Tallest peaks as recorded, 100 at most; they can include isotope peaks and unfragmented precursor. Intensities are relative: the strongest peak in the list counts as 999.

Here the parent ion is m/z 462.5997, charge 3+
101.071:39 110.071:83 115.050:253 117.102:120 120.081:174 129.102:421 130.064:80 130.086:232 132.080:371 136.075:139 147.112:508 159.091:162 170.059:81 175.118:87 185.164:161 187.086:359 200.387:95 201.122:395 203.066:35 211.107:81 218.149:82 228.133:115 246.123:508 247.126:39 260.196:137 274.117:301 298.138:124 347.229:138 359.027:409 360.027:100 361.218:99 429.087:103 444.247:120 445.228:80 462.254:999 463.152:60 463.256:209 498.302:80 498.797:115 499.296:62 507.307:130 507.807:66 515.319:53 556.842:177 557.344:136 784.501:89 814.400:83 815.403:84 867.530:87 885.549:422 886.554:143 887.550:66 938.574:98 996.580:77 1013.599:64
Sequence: SWVQTLRPLSAK - 0.99
Modifications: none; Precursor mass error: -3.9 ppm; Matched intensity: 48%; Bond coverage: 7 of 11; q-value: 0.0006; From protein: Tripeptidyl-peptidase 2 (TPP2, A5PK39)
Peaks accounted for: immonium Q (101.07), y1-H2O (129.10), y1-NH3 (130.09), y1 (147.11), immonium W (159.09), y2-NH3 (201.12), y2 (218.15), int VQ (228.13), a2 (246.12), a2+i (247.13), b2 (274.12), y9-H2O²⁺ (498.30), y9-NH3²⁺ (498.80), int QTLR (499.30), y9²⁺ (507.31), y9²⁺+i (507.81), y5 (515.32), y10²⁺ (556.84), y10²⁺+i (557.34), y7 (784.50), y8-H2O (867.53), y8 (885.55), y8+i (886.55), y8+2i (887.55), y9-NH3 (996.58), y9 (1013.60)

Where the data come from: Sample from Bos taurus. Cells incubated 12 h in RPMI with 20% EV-depleted FCS; EV isolated from supernatant by ultracentrifugation, trypsin-digested; nanoLC-MS/MS on Q Exactive HF with Ultimate 3000; label-free quantification in Progenesis QI, Mascot search. Sample conditions: strain: TBL20 (BL20 infected with Theileria annulata Hissar); material: extracellular vesicles from culture supernatant; treatment: Theileria annulata infection; time: 12 hours conditioning; medium: RPMI with 20% EV-depleted fetal calf serum; extract: ultracentrifugation EV pellet, tryptic digest. Digested with trypsin.